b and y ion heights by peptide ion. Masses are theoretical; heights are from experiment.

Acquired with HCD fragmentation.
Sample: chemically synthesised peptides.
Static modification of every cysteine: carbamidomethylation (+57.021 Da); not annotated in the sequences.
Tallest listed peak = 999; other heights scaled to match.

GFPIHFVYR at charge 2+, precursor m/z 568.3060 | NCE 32
pic 175.119 / 142 <y1>
pic 205.097 / 73 <b2>
pic 302.150 / 115 <b3>
pic 338.182 / 52 <y2>
pic 361.193 / 999 <y5^2>
pic 417.735 / 108 <y6^2>
pic 437.251 / 122 <y3>
pic 466.261 / 994 <y7^2>
pic 539.795 / 46 <y8^2>
pic 552.293 / 27 <b5>
pic 584.319 / 469 <y4>
pic 699.361 / 10 <b6>
pic 721.378 / 744 <y5>
pic 798.430 / 5 <b7>
pic 834.462 / 186 <y6>
pic 931.515 / 429 <y7>
pic 961.493 / 3 <b8>

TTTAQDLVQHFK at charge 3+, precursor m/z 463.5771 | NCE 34
pic 147.113 / 260 <y1>
pic 203.103 / 696 <b2>
pic 216.124 / 21 <y3^2>
pic 280.153 / 23 <y4^2>
pic 294.181 / 659 <y2>
pic 304.150 / 36 <b3>
pic 329.687 / 163 <y5^2>
pic 375.187 / 51 <b4>
pic 386.229 / 125 <y6^2>
pic 431.240 / 999 <y3>
pic 443.743 / 52 <y7^2>
pic 503.246 / 36 <b5>
pic 507.772 / 197 <y8^2>
pic 543.291 / 470 <y9^2>
pic 548.275 / 29 <b10^2>
pic 559.299 / 801 <y4>
pic 593.814 / 216 <y10^2>
pic 618.273 / 101 <b6>
pic 644.338 / 50 <y11^2>
pic 658.367 / 965 <y5>
pic 731.357 / 8 <b7>
pic 771.451 / 394 <y6>
pic 886.478 / 737 <y7>
pic 1014.537 / 245 <y8>
pic 1085.574 / 115 <y9>

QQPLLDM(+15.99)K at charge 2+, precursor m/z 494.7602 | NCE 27
pic 147.113 / 285 <y1>
pic 257.124 / 296 <b2>
pic 294.148 / 252 <y2>
pic 366.702 / 595 <y6^2>
pic 409.175 / 171 <y3>
pic 522.259 / 226 <y4>
pic 635.343 / 163 <y5>
pic 732.396 / 999 <y6>

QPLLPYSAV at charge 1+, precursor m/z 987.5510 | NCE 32
pic 118.086 / 11 <y1>
pic 189.123 / 24 <y2>
pic 226.119 / 160 <b2>
pic 276.155 / 70 <y3>
pic 339.203 / 526 <b3>
pic 439.219 / 65 <y4>
pic 452.287 / 277 <b4>
pic 536.271 / 999 <y5>
pic 549.340 / 23 <b5>
pic 649.356 / 155 <y6>
pic 712.403 / 33 <b6>
pic 762.440 / 14 <y7>
pic 799.435 / 15 <b7>
pic 859.492 / 27 <y8>
pic 870.472 / 67 <b8>

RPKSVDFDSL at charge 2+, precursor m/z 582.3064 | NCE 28
pic 132.102 / 164 <y1>
pic 219.134 / 544 <y2>
pic 254.161 / 203 <b2>
pic 334.161 / 63 <y3>
pic 342.195 / 88 <b6^2>
pic 382.256 / 72 <b3>
pic 415.730 / 127 <b7^2>
pic 455.729 / 8 <y8^2>
pic 469.288 / 48 <b4>
pic 473.243 / 999 <b8^2>
pic 481.229 / 38 <y4>
pic 516.759 / 677 <b9^2>
pic 568.357 / 155 <b5>
pic 596.256 / 12 <y5>
pic 683.383 / 382 <b6>
pic 830.452 / 283 <b7>
pic 910.452 / 71 <y8>
pic 945.479 / 684 <b8>
pic 1007.504 / 19 <y9>
pic 1032.511 / 166 <b9>

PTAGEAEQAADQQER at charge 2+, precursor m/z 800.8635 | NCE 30
pic 175.119 / 349 <y1>
pic 199.108 / 603 <b2>
pic 270.145 / 372 <b3>
pic 304.162 / 148 <y2>
pic 327.166 / 296 <b4>
pic 432.220 / 184 <y3>
pic 456.209 / 688 <b5>
pic 527.246 / 401 <b6>
pic 560.279 / 772 <y4>
pic 656.289 / 285 <b7>
pic 675.306 / 442 <y5>
pic 701.813 / 81 <y13^2>
pic 746.343 / 920 <y6>
pic 784.347 / 228 <b8>
pic 817.380 / 999 <y7>
pic 855.384 / 134 <b9>
pic 945.438 / 876 <y8>
pic 1041.448 / 121 <b11>
pic 1074.481 / 888 <y9>
pic 1145.518 / 984 <y10>
pic 1274.561 / 226 <y11>
pic 1331.582 / 690 <y12>
pic 1402.619 / 627 <y13>
pic 1503.667 / 233 <y14>